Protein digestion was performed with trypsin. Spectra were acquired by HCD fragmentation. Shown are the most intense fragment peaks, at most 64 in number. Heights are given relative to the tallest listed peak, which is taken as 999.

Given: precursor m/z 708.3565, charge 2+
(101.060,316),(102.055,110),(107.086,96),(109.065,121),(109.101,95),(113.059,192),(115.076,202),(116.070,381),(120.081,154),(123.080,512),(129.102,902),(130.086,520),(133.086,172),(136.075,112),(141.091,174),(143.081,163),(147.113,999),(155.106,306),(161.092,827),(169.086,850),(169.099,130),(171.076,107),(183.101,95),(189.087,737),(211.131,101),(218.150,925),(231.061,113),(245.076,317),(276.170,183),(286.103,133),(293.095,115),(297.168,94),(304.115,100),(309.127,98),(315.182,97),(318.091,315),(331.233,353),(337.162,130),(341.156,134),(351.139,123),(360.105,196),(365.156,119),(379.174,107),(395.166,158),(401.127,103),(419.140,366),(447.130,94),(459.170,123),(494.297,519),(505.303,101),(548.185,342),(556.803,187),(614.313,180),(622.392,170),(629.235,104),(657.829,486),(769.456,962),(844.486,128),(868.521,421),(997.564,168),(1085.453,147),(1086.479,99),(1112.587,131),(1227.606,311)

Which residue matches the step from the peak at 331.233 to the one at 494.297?
The gap equals 163.064 and corresponds to tyrosine (Y), which has a residue mass of 163.063.

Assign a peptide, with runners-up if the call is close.
TSDDEVFKYLAK (firm, 99%)

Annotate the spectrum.
y_1 147.113 | y_6 769.456 | y_2 218.150 | y_1-H2O 129.102 | a_2 161.092 | b_2 189.087 | y_1-NH3 130.086 | y_4 494.297 | y_11++ 657.829 | y_7 868.521 | b_4 419.140 | y_3 331.233 | b_5 548.185 | int(DE) 245.076 | int(SDD) 318.091 | y_10 1227.606 | int(DDE) 360.105 | y_9++ 556.803 | int(FK) 276.170 | y_10++ 614.313 | y_5 622.392 | y_8 997.564 | imm. F 120.081 | b_3-H2O 286.103 | y_9 1112.587 | int(DDEV) 459.170 | int(DD) 231.061 | imm. Y 136.075 | imm. E 102.055 | b_2-H2O 171.076 | b_6-H2O 629.235 | b_4-H2O 401.127 | b_3 304.115

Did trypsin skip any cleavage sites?
1, C-terminal to K8.